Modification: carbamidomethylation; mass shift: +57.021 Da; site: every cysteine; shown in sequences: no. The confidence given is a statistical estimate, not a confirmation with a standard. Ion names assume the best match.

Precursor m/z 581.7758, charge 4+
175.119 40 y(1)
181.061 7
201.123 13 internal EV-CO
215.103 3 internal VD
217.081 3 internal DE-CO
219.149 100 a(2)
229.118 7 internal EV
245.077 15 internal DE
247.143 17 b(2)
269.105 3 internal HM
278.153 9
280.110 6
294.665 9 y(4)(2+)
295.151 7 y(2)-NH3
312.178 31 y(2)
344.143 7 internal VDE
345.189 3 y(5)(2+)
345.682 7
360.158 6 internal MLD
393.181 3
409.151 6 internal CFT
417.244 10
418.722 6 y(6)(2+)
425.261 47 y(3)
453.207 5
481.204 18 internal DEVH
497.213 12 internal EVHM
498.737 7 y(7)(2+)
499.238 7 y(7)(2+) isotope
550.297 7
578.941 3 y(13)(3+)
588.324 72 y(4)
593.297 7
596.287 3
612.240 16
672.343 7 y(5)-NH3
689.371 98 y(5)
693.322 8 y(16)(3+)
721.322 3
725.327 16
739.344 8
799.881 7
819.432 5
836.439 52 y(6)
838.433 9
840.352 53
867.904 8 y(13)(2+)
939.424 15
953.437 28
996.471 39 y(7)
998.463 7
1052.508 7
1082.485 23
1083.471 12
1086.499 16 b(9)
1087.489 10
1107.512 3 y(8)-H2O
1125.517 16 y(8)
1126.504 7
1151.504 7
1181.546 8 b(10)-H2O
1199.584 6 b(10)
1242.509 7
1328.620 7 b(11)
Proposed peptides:
- FVDEVHMLDIECFTYLHR (confidence 99%)
PTMs: only the fixed ones
Theoretical neutral mass: 2323.0766 Da
Explained intensity: 70%
Cleavages seen: 11 of 17
Source protein: RuvB-like 1 (RUVBL1, Q9Y265)
Residues: 300-317
Protein's organism: Homo sapiens

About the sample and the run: Taxon: Homo sapiens. Experimental condition: strain: K562; treatment: none (nuclear proteome); extract: nuclear extract, FASP digest; method: label-free, SAX fractionation; fraction: SAX pH 3. MS/MS fragmentation: HCD.